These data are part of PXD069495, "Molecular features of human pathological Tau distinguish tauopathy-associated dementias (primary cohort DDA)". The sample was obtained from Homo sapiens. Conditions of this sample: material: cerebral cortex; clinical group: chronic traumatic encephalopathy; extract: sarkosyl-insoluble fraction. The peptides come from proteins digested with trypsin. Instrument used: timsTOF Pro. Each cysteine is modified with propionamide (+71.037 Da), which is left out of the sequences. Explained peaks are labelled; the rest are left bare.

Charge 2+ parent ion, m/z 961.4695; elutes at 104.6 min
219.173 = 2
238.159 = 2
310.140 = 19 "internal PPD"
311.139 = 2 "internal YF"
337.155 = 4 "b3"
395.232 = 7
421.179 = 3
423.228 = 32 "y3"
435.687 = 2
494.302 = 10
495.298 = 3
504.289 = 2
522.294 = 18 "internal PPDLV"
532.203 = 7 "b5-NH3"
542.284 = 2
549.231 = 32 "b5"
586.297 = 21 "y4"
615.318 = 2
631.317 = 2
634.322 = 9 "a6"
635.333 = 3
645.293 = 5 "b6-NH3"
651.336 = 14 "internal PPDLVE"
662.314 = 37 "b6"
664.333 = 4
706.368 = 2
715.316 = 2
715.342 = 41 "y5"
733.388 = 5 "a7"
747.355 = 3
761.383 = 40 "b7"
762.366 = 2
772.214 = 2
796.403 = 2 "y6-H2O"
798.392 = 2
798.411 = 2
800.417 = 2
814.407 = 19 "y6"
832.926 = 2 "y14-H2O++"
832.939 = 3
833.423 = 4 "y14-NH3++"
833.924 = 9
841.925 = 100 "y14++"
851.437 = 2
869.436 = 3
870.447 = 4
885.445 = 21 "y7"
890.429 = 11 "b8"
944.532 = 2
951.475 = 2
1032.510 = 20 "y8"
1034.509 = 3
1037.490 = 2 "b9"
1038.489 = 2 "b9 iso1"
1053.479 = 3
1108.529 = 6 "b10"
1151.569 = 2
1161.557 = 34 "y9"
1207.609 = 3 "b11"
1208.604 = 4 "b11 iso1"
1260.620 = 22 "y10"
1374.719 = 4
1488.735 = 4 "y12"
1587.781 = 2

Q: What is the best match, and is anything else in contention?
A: [Gln->pyro-Glu]-QQPPDLVEFAVEYFTR 0.99

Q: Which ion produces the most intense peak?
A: The ion y14++ accounts for m/z 841.925: the last 14 residues (PPDLVEFAVEYFTR), charge 2+.

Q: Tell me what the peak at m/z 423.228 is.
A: Identity of m/z 423.228: y3 - the last 3 residues (FTR), charge 1+.

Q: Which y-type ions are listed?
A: y3, y4, y5, y6, y7, y8, y9, y10, y12 and y14.